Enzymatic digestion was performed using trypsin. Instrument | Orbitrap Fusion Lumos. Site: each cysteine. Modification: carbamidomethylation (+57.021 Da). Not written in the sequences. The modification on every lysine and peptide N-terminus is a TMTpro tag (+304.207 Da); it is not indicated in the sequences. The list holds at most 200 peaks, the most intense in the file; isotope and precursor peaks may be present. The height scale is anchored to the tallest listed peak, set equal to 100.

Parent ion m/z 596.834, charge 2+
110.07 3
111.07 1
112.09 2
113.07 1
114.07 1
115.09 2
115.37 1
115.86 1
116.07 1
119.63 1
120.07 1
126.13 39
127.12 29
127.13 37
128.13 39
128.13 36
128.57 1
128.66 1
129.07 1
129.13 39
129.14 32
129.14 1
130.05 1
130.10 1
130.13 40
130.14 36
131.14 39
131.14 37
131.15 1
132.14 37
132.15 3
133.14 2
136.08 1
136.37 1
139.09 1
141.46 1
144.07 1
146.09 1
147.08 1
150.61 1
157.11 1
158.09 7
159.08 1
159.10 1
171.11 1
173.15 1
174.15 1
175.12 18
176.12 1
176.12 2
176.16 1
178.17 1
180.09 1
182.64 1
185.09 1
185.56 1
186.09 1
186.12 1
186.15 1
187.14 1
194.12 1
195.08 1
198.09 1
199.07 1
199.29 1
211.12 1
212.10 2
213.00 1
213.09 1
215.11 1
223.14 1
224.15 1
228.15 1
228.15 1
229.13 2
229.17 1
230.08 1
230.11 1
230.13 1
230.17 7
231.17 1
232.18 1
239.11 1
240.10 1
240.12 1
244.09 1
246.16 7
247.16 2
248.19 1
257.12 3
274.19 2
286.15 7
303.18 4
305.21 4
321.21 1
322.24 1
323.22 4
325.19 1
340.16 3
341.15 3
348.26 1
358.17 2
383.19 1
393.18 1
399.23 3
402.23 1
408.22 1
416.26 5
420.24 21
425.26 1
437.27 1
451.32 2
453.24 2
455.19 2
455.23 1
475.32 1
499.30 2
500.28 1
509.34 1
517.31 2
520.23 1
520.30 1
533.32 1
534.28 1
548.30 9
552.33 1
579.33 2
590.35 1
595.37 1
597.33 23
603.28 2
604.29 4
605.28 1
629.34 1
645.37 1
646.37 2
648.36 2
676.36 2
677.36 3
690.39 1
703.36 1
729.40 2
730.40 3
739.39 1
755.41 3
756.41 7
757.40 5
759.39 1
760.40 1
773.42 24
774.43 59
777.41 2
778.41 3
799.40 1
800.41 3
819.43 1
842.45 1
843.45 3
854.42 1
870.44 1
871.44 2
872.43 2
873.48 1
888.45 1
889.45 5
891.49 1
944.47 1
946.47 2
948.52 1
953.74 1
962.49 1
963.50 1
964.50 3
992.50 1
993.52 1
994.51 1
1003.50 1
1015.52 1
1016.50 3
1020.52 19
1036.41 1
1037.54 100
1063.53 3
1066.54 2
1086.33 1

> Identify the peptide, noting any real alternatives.
N(deam)QQTIGAR
Chance of being right: 99%

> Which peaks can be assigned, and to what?
  112.09 immonium R-NH3
  126.13 reporter ion
  127.12 reporter ion
  127.13 reporter ion
  128.13 reporter ion
  128.13 reporter ion
  129.13 reporter ion
  129.14 reporter ion
  129.14 reporter ion
  130.13 reporter ion
  130.14 reporter ion
  131.14 reporter ion
  131.14 reporter ion
  131.15 reporter ion
  132.14 reporter ion
  132.15 reporter ion
  133.14 reporter ion
  157.11 y1-H2O
  158.09 y1-NH3
  159.10 y1-NH3 isotope
  175.12 y1
  176.12 y1 isotope
  228.15 y2-H2O
  229.13 y2-NH3
  246.16 y2
  247.16 y2 isotope
  286.15 y3-NH3
  303.18 y3
  305.21 intact tag
  340.16 int QQT-H2O
  358.17 int QQT
  399.23 y4-NH3
  416.26 y4
  420.24 b1
  499.30 y5-H2O
  500.28 y5-NH3
  517.31 y5
  520.30 a2
  548.30 b2
  645.37 y6
  648.36 a3
  676.36 b3
  755.41 y7-H2O
  759.39 b4-H2O
  773.42 y7
  777.41 b4